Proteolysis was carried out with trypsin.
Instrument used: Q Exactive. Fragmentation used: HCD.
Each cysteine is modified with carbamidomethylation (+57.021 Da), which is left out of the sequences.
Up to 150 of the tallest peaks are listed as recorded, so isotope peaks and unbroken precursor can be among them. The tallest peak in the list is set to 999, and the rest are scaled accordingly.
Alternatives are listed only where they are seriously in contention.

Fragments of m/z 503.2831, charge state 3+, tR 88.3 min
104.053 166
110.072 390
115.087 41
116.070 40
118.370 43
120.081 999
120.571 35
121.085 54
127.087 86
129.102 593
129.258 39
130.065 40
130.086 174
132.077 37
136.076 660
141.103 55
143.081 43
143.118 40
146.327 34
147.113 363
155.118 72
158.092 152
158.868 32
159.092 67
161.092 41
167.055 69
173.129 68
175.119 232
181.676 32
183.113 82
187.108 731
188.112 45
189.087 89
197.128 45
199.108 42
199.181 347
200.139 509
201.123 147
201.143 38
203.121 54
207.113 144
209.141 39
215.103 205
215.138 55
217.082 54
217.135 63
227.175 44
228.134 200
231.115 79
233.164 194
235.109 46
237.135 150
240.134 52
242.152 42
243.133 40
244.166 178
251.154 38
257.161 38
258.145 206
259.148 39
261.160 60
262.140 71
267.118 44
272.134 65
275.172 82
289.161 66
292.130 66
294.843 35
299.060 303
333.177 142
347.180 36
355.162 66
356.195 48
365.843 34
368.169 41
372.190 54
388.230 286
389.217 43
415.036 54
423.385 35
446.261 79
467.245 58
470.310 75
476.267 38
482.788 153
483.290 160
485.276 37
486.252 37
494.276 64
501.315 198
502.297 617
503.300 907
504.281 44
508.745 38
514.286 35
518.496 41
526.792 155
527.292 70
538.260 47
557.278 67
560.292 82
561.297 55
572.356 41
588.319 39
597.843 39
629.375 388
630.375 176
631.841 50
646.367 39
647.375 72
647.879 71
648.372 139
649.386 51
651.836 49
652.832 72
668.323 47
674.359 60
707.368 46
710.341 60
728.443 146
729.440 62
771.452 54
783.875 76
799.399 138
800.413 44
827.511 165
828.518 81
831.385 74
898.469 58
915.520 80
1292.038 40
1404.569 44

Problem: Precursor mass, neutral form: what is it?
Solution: It comes to 1506.827 Da, via (m/z − 1.00728) × 3.

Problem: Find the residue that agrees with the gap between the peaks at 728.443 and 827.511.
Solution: The difference is 99.068, which corresponds to valine (V), residue mass 99.068.

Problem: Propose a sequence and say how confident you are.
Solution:
1) DVVMVHVVQLGGVR (0.99)

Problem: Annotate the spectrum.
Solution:
  175.119 y1
  388.230 y4
  501.315 y5
  629.375 y6
  728.443 y7
  827.511 y8
  482.788 y9 2+
  597.843 y11 2+
  647.375 y12 2+
  215.103 b2
  158.092 y1-NH3
  257.161 y2-NH3
  187.108 a2
  228.134 internal LGG
  356.195 internal QLGG
  467.245 internal VMVH
  104.053 imm M
  110.072 imm H
  188.112 a2 13C
  483.290 y9 2+ 13C
  630.375 y6 13C
  647.879 y12 2+ 13C
  729.440 y7 13C
  828.518 y8 13C

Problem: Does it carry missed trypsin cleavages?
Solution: Missed sites: 0.

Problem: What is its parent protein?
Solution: BIG2 domain-containing protein (NEMVEDRAFT_v1g243793, A7S9N9), residues 828 to 841; it is shared, with other genes numbering 1.